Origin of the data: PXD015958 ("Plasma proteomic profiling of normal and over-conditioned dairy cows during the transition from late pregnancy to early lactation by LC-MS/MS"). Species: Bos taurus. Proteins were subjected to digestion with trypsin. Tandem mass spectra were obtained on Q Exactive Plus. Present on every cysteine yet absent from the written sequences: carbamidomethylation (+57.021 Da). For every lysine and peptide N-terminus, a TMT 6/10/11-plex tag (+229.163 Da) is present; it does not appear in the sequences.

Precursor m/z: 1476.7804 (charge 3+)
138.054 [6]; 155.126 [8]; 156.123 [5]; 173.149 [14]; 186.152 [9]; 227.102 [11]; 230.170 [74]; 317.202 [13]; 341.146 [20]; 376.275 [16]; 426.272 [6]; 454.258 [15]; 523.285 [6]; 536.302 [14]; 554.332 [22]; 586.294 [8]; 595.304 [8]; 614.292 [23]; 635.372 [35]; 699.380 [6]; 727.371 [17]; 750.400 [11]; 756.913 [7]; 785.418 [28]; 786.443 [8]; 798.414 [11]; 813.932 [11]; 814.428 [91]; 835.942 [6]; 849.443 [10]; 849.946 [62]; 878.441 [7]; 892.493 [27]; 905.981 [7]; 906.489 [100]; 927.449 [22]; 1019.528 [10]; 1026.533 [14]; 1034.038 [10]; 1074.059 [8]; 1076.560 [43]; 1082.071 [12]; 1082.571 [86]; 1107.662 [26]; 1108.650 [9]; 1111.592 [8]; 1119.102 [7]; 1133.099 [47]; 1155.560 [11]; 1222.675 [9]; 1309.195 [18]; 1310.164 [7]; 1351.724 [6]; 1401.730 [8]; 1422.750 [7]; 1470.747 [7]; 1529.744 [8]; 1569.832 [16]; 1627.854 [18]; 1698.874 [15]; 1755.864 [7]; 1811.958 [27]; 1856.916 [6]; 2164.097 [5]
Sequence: SHCIAEVEKDAIPENLPPLTADFAEDKDVCK
Match confidence: 99%
Other candidates: none
Modified residues: only the fixed ones
Precursor error: +0.7 ppm
Fragment assignments: 376.28 -> y1, 536.30 -> y2, 635.37 -> y3, 750.40 -> y4, 1107.66 -> y5, 554.33 -> y5^2+, 1222.68 -> y6, 1351.72 -> y7, 1422.75 -> y8, 1569.83 -> y9, 785.42 -> y9^2+, 1755.86 -> y11, 878.44 -> y11^2+, 1856.92 -> y12, 1034.04 -> y14^2+, 2164.10 -> y15, 1082.57 -> y15^2+, 1309.20 -> y19^2+, 317.20 -> b1, 454.26 -> b2, 614.29 -> b3, 727.37 -> b4, 798.41 -> b5, 927.45 -> b6, 1026.53 -> b7, 1155.56 -> b8, 756.91 -> b9^2+, 1627.85 -> b10, 814.43 -> b10^2+, 1698.87 -> b11, 849.95 -> b11^2+, 1811.96 -> b12, 906.49 -> b12^2+, 1019.53 -> b14^2+, 1076.56 -> b15^2+, 1133.10 -> b16^2+, 1074.06 -> y15-NH3^2+, 426.27 -> a2, 586.29 -> a3, 699.38 -> a4, 1470.75 -> parent-H2O^3+, 227.10 -> internal PE, 341.15 -> internal PEN, 595.30 -> internal PPLTAD, 230.17 -> whole tag